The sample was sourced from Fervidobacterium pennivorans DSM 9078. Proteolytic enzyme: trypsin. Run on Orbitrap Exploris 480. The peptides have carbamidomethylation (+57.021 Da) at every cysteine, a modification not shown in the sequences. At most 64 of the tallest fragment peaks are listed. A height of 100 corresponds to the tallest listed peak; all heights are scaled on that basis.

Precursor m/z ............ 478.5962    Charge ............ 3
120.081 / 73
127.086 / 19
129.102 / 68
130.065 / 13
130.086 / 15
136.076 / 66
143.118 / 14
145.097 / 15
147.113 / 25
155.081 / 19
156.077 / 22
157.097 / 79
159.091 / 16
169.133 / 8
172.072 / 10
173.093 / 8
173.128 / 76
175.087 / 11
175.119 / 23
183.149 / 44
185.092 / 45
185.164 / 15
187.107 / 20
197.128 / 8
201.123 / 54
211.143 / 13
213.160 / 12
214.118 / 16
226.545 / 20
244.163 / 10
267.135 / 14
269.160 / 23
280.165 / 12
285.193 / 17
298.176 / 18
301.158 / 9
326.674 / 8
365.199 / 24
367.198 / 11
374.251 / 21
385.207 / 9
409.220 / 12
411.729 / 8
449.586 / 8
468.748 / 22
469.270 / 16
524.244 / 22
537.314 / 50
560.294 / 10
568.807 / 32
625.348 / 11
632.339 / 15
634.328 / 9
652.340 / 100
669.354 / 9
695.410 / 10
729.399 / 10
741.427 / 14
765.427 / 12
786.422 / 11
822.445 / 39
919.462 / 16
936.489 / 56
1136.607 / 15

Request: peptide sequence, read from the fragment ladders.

The precursor is at m/z 478.5962, its charge is 3+, and its neutral mass is 1432.767 Da.

y series (read from the C-terminus; start 19.018, water plus a proton):
y1 147.113: +128.095 = K
y3 374.251: +227.138 = a mass that would fit A + R, or L/I + N, or Q + V
y4 537.314: +163.063 = Y
y5 652.340: +115.026 = D
y6 765.427: +113.087 = L/I
y7 822.445: +57.018 = G
y8 936.489: +114.044 = N
y10 1136.607: +200.118 = a mass that would fit L/I + S, or T + V
The gap from the last y ion to the whole peptide (MH+) is 297.17, which corresponds to a gap of unknown composition

b series, reading in from the N-terminus, initial value a proton (1.007):
b2 185.092: +184.085 = a mass that would fit P + S
b3 298.176: +113.084 = L/I
b4 385.207: +87.031 = S
b(n) 669.354: +284.147 = a mass that would fit F + H, or Q + R

b 385.207 plus y 936.489 differs from the neutral mass plus two protons by 113.09 = L/I

What the steps support is [184.085]LSLNGLDY[227.138]K; they leave the rest open. Leu and Ile weigh the same, so both are written L.

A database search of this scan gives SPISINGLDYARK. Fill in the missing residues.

SP weighs 184.085, for the gap of 184.085.
AR weighs 227.138, for the gap of 227.138.
Its calculated mass is 1432.767 Da, and the precursor gives 1432.767.

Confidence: firm
Identified fragments:
652.340  y5
157.097  a2
173.128  int(IS-CO)
129.102  y1-H2O
136.076  imm. Y
936.489  y8
201.123  int(IS)
537.314  y4
185.092  b2
183.149  int(PI-CO)
822.445  y7
568.807  y10²⁺
147.113  y1
269.160  y4²⁺
468.748  y8²⁺
374.251  y3
298.176  b3
919.462  y8-NH3
130.086  y1-NH3
1136.607  y10
211.143  int(PI)
765.427  y6
280.165  b3-H2O
367.198  b4-H2O
625.348  y11²⁺
560.294  y10-NH3²⁺
172.072  int(NG)
385.207  b4
669.354  b7
634.328  y5-H2O
449.586  y12³⁺
411.729  y7²⁺
326.674  y5²⁺